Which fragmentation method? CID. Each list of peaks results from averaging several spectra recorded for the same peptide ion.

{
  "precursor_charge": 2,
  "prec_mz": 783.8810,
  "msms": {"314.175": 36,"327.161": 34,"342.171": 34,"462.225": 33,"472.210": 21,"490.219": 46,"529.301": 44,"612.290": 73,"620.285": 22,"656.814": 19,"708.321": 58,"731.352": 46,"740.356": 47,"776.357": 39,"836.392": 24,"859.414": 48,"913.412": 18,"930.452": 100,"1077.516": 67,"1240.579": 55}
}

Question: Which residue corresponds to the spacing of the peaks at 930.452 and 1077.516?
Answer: The two peaks differ by 147.064; this matches phenylalanine (F), residue mass 147.068.

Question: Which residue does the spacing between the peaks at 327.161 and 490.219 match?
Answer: The match is tyrosine (Y): gap 163.058, residue mass 163.063.

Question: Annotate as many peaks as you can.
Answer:
mz,ion
529.301,y4
731.352,y6
859.414,y7
930.452,y8
1077.516,y9
1240.579,y10
740.356,y13^2+
327.161,b4
490.219,b5
708.321,b7
836.392,b8
913.412,y8-NH3
472.210,b5-H2O
462.225,a5

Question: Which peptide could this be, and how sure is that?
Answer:
1) SPAAYFAQSDEKPR - confident

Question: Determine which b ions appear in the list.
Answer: b4, b5, b7 and b8.

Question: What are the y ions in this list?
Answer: y4, y6, y7, y8, y9, y10 and y13.